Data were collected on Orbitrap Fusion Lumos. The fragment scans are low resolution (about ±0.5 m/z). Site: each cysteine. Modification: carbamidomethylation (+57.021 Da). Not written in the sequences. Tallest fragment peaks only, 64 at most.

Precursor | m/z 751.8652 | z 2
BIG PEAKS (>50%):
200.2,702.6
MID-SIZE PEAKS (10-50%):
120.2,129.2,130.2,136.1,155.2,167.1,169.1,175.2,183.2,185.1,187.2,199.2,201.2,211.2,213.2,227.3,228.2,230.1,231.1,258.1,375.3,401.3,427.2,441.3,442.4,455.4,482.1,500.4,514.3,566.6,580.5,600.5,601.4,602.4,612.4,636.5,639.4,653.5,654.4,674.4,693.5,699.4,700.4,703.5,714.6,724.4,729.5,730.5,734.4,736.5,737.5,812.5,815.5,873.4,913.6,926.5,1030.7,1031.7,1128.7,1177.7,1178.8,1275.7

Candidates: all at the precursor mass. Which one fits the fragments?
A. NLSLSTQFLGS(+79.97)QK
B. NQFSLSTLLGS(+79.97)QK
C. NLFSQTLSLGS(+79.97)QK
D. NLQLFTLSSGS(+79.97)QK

C, which is NLFSQTLSLGS(+79.97)QK.

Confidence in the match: 0.95
What each peak is: {"precursor-H3PO4++": 702.6, "a2": 200.2, "immonium F": 120.2, "b2": 228.2, "y4-H3PO4": 401.3, "b3": 375.3, "y1-H2O": 129.2, "y10-H3PO4": 1030.7, "y6-H3PO4": 601.4, "y4-NH3": 482.1, "y11-H3PO4": 1177.7, "y7-H3PO4": 714.6, "y8-H3PO4": 815.5, "y3": 442.4, "y2-NH3": 258.1, "y5-H3PO4": 514.3, "y6": 699.4, "y10": 1128.7, "y8": 913.6, "y11-H3PO4 isotope": 1178.8, "b8-H2O": 873.4, "b2-NH3": 211.2, "y10-H3PO4 isotope": 1031.7, "b6-NH3": 674.4, "y11": 1275.7, "y7": 812.5, "y5": 612.4}